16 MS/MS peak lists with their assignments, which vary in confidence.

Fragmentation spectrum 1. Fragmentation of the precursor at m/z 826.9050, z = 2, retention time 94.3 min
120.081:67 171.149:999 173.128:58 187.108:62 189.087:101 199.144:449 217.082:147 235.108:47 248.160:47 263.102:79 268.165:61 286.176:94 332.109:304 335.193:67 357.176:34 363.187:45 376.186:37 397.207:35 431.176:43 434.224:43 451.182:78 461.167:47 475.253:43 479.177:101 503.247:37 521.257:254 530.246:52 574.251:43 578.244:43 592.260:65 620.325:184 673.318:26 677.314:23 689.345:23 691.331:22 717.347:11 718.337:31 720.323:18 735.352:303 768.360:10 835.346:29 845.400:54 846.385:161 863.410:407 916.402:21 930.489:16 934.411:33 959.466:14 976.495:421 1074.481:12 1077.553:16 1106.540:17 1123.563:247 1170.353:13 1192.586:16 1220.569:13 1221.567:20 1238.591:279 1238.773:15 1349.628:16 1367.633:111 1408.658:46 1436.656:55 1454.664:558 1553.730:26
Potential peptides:
1. VVSEDFLQDVSAS(fo)TK [0.85]
Monoisotopic mass: 1651.7941 Da
Error: +0.8 ppm
Protein's organism: Homo sapiens
Peak assignments:
y2 +TK: 248.160
y3 +S(fo): 363.187
y4 +A: 434.224
y5 +S: 521.257
y6 +V: 620.325
y7 +D: 735.352
y8 +Q: 863.410
y9 +L: 976.495
y10 +F: 1123.563
y11 +D: 1238.591
y12 +E: 1367.633
y13 +S: 1454.664
y14 +V: 1553.730
b2 +VV: 199.144
b3 +S: 286.176
b5 +ED: 530.246
b6 +F: 677.314
y5-H2O: 503.247
y7-H2O: 717.347
y8-H2O: 845.400
y8-NH3: 846.385
y9-NH3: 959.466
y10-NH3: 1106.540
y11-H2O: 1220.569
y11-NH3: 1221.567
y12-H2O: 1349.628
y13-H2O: 1436.656
y14-H2O^2: 768.360
b3-H2O: 268.165
b4-H2O: 397.207
a2: 171.149
internal-VS: 187.108
internal-SE-CO: 189.087
internal-SE: 217.082
internal-DF-CO: 235.108
internal-DF: 263.102
internal-SED: 332.109
internal-LQD: 357.176
internal-DFL: 376.186
internal-VSED: 431.176
internal-SEDF: 479.177
imm. F: 120.081

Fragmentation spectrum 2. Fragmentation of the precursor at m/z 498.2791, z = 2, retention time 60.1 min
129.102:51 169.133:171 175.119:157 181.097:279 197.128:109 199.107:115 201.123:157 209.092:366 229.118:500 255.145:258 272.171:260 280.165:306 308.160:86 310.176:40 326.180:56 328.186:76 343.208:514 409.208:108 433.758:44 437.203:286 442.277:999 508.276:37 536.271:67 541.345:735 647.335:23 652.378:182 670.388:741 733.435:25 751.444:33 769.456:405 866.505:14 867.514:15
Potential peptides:
1. EPVEVVAPR [0.99]
Monoisotopic mass: 994.5447 Da
Error: -1.1 ppm
Protein's organism: Homo sapiens
Peak assignments:
y1 +R: 175.119
y2 +P: 272.171
y3 +A: 343.208
y4 +V: 442.277
y5 +V: 541.345
y6 +E: 670.388
y7 +V: 769.456
y8 +P: 866.505
y8^2: 433.758
y2-NH3: 255.145
y3-NH3: 326.180
y6-H2O: 652.378
y7-H2O: 751.444
b2-H2O: 209.092
b3-H2O: 308.160
b4-H2O: 437.203
b5-H2O: 536.271
a2: 199.107
internal-PV-CO: 169.133
internal-PV: 197.128
internal-VE-CO: 201.123
internal-VE: 229.118
internal-VEV-H2O: 310.176
internal-VEV: 328.186
y8+i: 867.514

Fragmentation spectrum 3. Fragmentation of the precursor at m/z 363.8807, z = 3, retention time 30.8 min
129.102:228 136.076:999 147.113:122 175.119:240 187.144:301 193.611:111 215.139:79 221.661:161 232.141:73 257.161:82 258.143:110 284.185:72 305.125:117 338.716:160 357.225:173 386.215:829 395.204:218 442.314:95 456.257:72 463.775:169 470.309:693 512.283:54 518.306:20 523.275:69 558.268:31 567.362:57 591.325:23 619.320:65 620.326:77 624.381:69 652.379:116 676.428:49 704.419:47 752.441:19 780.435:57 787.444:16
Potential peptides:
1. SR(me)VLPHPNR [0.85]
Monoisotopic mass: 1088.6203 Da
Error: -0.0 ppm
Protein's organism: Homo sapiens
Peak assignments:
y1 +R: 175.119
y3 +PN: 386.215
y3^2: 193.611
y4 +H: 523.275
y5 +P: 620.326
b3 +SR(me)V: 357.225
b4 +L: 470.309
b5 +P: 567.362
b5^2: 284.185
b6 +H: 704.419
a4: 442.314
a6: 676.428

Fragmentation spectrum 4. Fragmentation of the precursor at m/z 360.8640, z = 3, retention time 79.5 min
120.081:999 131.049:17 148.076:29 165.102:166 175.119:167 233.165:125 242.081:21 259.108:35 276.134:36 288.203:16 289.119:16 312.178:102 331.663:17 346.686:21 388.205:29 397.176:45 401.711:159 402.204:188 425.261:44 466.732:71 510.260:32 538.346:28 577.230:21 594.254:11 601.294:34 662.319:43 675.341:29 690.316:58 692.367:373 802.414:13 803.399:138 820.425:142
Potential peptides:
1. MKQM(ox)EKLR selected as M+1 [0.85]
Monoisotopic mass: 1078.5627 Da
Protein's organism: Homo sapiens
Peak assignments:
y1 +R: 175.119
y2 +L: 288.203
y5 +M(ox)EK: 692.367
y5^2: 346.686
y6 +Q: 820.425
b3 +MKQ: 388.205
y5-NH3: 675.341
y6-H2O: 802.414
y6-NH3: 803.399
y6-H2O^2: 401.711
y6-NH3^2: 402.204

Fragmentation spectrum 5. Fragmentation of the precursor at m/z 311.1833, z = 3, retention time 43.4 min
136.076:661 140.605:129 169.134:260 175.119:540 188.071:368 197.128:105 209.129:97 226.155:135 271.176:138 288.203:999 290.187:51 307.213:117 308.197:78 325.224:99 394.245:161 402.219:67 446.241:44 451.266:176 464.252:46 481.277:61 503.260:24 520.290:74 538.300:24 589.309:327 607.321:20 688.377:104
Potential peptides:
1. KPVSS(-h2o)YLR [0.60]
2. KPVS(-h2o)SYLR [0.30]
Too few site-determining ions to place the modification firmly.
Protein's organism: Homo sapiens
Peak assignments for the leading candidate:
y1 +R: 175.119
y2 +L: 288.203
y3 +Y: 451.266
y4 +S(-h2o): 520.290
y5 +S: 607.321
b2 +KP: 226.155
b3 +V: 325.224
b5 +SS(-h2o): 481.277
y2-NH3: 271.176
y4-NH3: 503.260
y5-H2O: 589.309
y6-H2O: 688.377
b2-NH3: 209.129
b3-H2O: 307.213
b3-NH3: 308.197
b4-H2O: 394.245
b5-NH3: 464.252
internal-PV-CO: 169.134
internal-PV: 197.128
imm. Y: 136.076

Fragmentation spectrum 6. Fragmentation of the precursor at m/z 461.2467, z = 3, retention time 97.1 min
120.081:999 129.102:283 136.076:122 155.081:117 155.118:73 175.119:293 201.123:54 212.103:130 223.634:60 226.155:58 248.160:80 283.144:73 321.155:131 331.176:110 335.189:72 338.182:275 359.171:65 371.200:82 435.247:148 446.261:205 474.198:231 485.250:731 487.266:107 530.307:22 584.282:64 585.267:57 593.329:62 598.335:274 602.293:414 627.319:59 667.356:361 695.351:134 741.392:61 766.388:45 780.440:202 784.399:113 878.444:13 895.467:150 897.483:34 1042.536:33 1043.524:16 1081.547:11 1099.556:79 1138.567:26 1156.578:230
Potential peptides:
1. KPGGFDIS(-h2o)LFYR [0.90]
Monoisotopic mass: 1380.7190 Da
Error: -0.5 ppm
Protein's organism: Homo sapiens
Peak assignments:
y1 +R: 175.119
y2 +Y: 338.182
y3 +F: 485.250
y4 +L: 598.335
y5 +S(-h2o): 667.356
y6 +I: 780.440
y7 +D: 895.467
y8 +F: 1042.536
y9 +G: 1099.556
y10 +G: 1156.578
y11^2 +P: 627.319
b2 +KP: 226.155
b5 +GGF: 487.266
b6 +D: 602.293
b8 +IS(-h2o): 784.399
b9 +L: 897.483
y2-NH3: 321.155
y7-NH3: 878.444
y9-H2O: 1081.547
y10-H2O: 1138.567
b6-H2O: 584.282
b6-NH3: 585.267
b8-H2O: 766.388
internal-PG: 155.081
internal-PGG: 212.103
internal-PGGF: 359.171
internal-PGGFD: 474.198
imm. F: 120.081
imm. Y: 136.076

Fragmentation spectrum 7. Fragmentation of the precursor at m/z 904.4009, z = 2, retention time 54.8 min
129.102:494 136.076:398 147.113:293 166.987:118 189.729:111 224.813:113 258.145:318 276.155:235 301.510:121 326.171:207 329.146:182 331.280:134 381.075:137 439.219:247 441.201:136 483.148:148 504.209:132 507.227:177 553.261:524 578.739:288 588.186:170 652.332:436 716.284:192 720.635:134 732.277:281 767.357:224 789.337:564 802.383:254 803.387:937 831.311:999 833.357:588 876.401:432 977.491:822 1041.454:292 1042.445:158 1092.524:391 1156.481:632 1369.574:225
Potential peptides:
1. GGSDD(-h2o)SSKDPIDVNYEK [0.20]
2. GGSD(-h2o)DSSKDPIDVNYEK [0.20]
3. GGSDDS(-h2o)SKDPIDVNYEK [0.20]
4. GGS(-h2o)DDSSKDPIDVNYEK [0.20]
Too few site-determining ions to place the modification firmly.
Protein's organism: Homo sapiens
Peak assignments for the leading candidate:
y1 +K: 147.113
y2 +E: 276.155
y3 +Y: 439.219
y4 +N: 553.261
y5 +V: 652.332
y6 +D: 767.357
y8 +PI: 977.491
y9 +D: 1092.524
b7: 588.186
b8 +K: 716.284
b9 +D: 831.311
b11 +PI: 1041.454
b12 +D: 1156.481
b12^2: 578.739
b14 +VN: 1369.574
y1-H2O: 129.102
y2-H2O: 258.145
b6-H2O: 483.148
internal-DPI: 326.171
internal-DVN: 329.146
internal-DPID: 441.201
imm. Y: 136.076

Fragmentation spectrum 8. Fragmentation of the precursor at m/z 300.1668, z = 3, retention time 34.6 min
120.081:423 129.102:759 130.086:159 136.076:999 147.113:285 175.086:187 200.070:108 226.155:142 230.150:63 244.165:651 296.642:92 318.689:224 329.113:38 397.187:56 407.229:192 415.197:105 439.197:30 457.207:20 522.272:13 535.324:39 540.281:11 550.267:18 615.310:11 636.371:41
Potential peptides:
1. NFTKYPK selected as M+1 [0.99]
Monoisotopic mass: 896.4756 Da
Protein's organism: Homo sapiens
Peak assignments:
y1 +K: 147.113
y2 +P: 244.165
y3 +Y: 407.229
y4 +K: 535.324
y5 +T: 636.371
y5^2: 318.689
y1-H2O: 129.102
y1-NH3: 130.086
y2-H2O: 226.155
internal-TK: 230.150
internal-FTKY: 540.281
imm. F: 120.081
imm. Y: 136.076

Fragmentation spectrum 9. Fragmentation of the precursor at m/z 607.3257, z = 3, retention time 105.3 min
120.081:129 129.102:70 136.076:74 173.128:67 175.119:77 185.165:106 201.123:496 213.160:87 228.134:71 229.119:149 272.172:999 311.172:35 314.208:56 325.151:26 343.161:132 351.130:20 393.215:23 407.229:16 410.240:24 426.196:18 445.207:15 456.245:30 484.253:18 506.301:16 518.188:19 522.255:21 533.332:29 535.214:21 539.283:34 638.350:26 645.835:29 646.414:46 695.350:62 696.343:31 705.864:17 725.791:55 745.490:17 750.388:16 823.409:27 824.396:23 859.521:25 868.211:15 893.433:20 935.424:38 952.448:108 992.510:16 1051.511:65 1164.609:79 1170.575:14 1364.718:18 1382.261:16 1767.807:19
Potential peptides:
1. DLNLTVLVE(-h2o)QQTPDPR [0.45]
2. DLNLTVLVEQQT(-h2o)PDPR [0.40]
Too few site-determining ions to place the modification firmly.
Protein's organism: Homo sapiens
Peak assignments for the leading candidate:
y1 +R: 175.119
y2 +P: 272.172
y4 +PD: 484.253
y8: 952.448
y9 +V: 1051.511
y10 +L: 1164.609
y12 +TV: 1364.718
b2 +DL: 229.119
b3 +N: 343.161
b4 +L: 456.245
y6-H2O: 695.350
y7-H2O: 823.409
y7-NH3: 824.396
y8-NH3: 935.424
b3-H2O: 325.151
b5-H2O: 539.283
b6-H2O: 638.350
a2: 201.123
internal-VL-CO: 185.165
internal-VL: 213.160
internal-LN: 228.134
internal-LTV: 314.208

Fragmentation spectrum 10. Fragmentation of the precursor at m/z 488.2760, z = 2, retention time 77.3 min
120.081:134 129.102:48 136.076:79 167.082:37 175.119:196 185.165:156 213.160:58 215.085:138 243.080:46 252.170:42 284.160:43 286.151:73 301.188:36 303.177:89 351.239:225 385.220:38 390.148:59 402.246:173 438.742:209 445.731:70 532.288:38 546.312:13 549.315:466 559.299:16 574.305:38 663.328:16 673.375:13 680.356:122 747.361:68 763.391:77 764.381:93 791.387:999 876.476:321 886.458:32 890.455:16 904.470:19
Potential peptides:
1. VIT(-h2o)MFVQR [0.90]
Monoisotopic mass: 974.5372 Da
Error: +0.3 ppm
Protein's organism: Homo sapiens
Peak assignments:
y1 +R: 175.119
y2 +Q: 303.177
y3 +V: 402.246
y4 +F: 549.315
y5 +M: 680.356
y6 +T(-h2o): 763.391
y7 +I: 876.476
y7^2: 438.742
b2 +VI: 213.160
b5 +T(-h2o)MF: 574.305
b6 +V: 673.375
y2-NH3: 286.151
y3-NH3: 385.220
y4-NH3: 532.288
y5-NH3: 663.328
a2: 185.165
a5: 546.312
internal-T(-h2o)M: 215.085
imm. F: 120.081

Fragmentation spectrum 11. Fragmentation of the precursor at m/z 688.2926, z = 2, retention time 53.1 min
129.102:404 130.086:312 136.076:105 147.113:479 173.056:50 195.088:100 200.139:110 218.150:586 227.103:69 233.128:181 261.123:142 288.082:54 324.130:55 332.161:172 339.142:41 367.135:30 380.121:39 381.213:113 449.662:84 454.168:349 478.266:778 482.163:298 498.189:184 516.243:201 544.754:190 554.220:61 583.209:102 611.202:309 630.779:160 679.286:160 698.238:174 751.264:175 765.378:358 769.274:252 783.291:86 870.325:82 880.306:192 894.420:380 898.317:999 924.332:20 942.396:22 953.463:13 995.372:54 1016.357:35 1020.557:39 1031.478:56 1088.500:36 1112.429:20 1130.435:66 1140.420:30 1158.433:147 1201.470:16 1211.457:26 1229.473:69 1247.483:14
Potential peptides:
1. DGDGHESAEPYAK [0.99]
Monoisotopic mass: 1374.5688 Da
Error: +1.4 ppm
Protein's organism: Homo sapiens
Peak assignments:
y1 +K: 147.113
y2 +A: 218.150
y3 +Y: 381.213
y4 +P: 478.266
y7 +SAE: 765.378
y8 +E: 894.420
y9 +H: 1031.478
y9^2: 516.243
y10 +G: 1088.500
y10^2: 544.754
y12^2 +GD: 630.779
b2 +DG: 173.056
b3 +D: 288.082
b5 +GH: 482.163
b6 +E: 611.202
b7 +S: 698.238
b8 +A: 769.274
b9 +E: 898.317
b9^2: 449.662
b10 +P: 995.372
b10^2: 498.189
b11 +Y: 1158.433
b12 +A: 1229.473
y1-H2O: 129.102
y1-NH3: 130.086
y2-H2O: 200.139
b8-H2O: 751.264
b9-H2O: 880.306
b11-H2O: 1140.420
b12-H2O: 1211.457
a5: 454.168
a6: 583.209
a9: 870.325
a11: 1130.435
a12: 1201.470
p-H2O^2: 679.286
internal-GH: 195.088
internal-EP: 227.103
internal-PY-CO: 233.128
internal-PY: 261.123
internal-GHE: 324.130
internal-PYA: 332.161
internal-GDGH: 367.135
imm. Y: 136.076

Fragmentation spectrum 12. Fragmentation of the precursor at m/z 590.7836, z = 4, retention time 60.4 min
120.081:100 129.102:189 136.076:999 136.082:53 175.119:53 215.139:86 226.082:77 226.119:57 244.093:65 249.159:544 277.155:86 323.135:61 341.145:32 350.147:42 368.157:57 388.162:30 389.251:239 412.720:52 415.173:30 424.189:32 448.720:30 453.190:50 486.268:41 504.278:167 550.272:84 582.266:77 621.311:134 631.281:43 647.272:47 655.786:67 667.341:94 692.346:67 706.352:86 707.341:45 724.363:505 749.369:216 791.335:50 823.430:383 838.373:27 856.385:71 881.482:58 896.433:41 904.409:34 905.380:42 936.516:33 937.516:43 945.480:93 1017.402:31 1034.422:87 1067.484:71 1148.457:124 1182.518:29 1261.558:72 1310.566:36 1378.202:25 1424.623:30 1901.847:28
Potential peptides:
1. YLTEHPDPNNENIVGYN(deam)NKK [0.95]
Monoisotopic mass: 2359.1081 Da
Error: -1.2 ppm
Protein's organism: Homo sapiens
Peak assignments:
y3 +NKK: 389.251
y4 +N(deam): 504.278
y5 +Y: 667.341
y6 +G: 724.363
y7 +V: 823.430
y8 +I: 936.516
b2 +YL: 277.155
b7: 856.385
b9 +PN: 1067.484
b11 +NE: 1310.566
b11^2: 655.786
y1-H2O: 129.102
y4-H2O: 486.268
y6-NH3: 707.341
b7-H2O: 838.373
b11-NH3^2: 647.272
a2: 249.159
internal-LT: 215.139
internal-NE-H2O: 226.082
internal-NE: 244.093
internal-HPD: 350.147
internal-TEH: 368.157
imm. Y: 136.076

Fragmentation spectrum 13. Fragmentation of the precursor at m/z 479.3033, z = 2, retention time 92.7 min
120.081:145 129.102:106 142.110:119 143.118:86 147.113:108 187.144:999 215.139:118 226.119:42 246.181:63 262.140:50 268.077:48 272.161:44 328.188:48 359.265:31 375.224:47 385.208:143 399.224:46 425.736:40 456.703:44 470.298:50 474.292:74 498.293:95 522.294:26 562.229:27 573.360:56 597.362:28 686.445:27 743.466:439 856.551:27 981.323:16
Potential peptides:
1. TLGLVDIVK [0.99]
Monoisotopic mass: 956.5906 Da
Error: +1.5 ppm
Protein's organism: Homo sapiens
Peak assignments:
y1 +K: 147.113
y2 +V: 246.181
y3 +I: 359.265
y4 +D: 474.292
y5 +V: 573.360
y6 +L: 686.445
y7 +G: 743.466
y8 +L: 856.551
b2 +TL: 215.139
b3 +G: 272.161
y1-H2O: 129.102
a2: 187.144
p-H2O^2: 470.298
internal-LVD: 328.188
internal-GLVD: 385.208

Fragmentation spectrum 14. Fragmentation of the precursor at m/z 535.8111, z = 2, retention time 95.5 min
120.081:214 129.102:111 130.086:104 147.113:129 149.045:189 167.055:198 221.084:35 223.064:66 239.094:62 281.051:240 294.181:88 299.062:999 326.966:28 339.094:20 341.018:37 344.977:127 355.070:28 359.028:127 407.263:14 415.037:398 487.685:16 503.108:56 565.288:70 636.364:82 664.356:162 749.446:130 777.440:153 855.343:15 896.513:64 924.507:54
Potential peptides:
1. RGFGFVLFK [0.99]
Monoisotopic mass: 1069.6073 Da
Error: +0.3 ppm
Peak assignments:
y1 +K: 147.113
y2 +F: 294.181
y3 +L: 407.263
b5: 565.288
b6 +V: 664.356
b7 +L: 777.440
b8 +F: 924.507
y1-H2O: 129.102
y1-NH3: 130.086
a6: 636.364
a7: 749.446
a8: 896.513
imm. F: 120.081

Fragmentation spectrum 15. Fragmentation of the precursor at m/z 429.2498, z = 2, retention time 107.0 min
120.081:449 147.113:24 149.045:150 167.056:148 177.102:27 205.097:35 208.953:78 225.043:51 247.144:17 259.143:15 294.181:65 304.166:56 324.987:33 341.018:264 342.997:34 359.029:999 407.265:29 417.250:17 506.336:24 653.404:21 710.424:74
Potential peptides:
1. FGFVLFK [0.95]
Monoisotopic mass: 856.4847 Da
Error: +0.4 ppm
Peak assignments:
y1 +K: 147.113
y2 +F: 294.181
y3 +L: 407.265
y4 +V: 506.336
y5 +F: 653.404
y6 +G: 710.424
b2 +FG: 205.097
a2: 177.102
internal-GFV: 304.166
internal-GFVL: 417.250
imm. F: 120.081

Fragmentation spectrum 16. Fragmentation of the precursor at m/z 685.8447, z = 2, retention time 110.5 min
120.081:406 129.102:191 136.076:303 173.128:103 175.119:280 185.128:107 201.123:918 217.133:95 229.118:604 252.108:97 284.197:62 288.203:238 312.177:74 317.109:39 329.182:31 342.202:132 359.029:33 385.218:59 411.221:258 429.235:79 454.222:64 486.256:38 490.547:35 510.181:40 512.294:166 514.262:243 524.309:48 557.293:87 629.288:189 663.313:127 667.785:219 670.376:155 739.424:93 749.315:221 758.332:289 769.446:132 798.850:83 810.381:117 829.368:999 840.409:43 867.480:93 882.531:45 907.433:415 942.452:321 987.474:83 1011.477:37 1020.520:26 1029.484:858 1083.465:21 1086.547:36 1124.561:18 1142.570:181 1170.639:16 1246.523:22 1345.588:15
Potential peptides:
1. DIISIAEDED(-h2o)LR [0.85]
Monoisotopic mass: 1369.6725 Da
Error: +1.7 ppm
Protein's organism: Homo sapiens
Peak assignments:
y1 +R: 175.119
y2 +L: 288.203
y3 +D(-h2o): 385.218
y4 +E: 514.262
y5 +D: 629.288
y6 +E: 758.332
y7 +A: 829.368
y8 +I: 942.452
y9 +S: 1029.484
y10 +I: 1142.570
b2 +DI: 229.118
b3 +I: 342.202
b4 +S: 429.235
y9-H2O: 1011.477
y10-H2O: 1124.561
b4-H2O: 411.221
b5-H2O: 524.309
a2: 201.123
internal-IA: 185.128

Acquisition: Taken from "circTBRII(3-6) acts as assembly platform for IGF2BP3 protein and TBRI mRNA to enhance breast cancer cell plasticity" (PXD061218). The biological source of the sample is Homo sapiens. Sample conditions: strain: MDA-MB-231; material: cell lysate; extract: RNA pull-down with biotinylated antisense probe, on-bead tryptic digest. Digestion protease: trypsin. Instrument: Orbitrap Exploris 480 (fragmentation by HCD).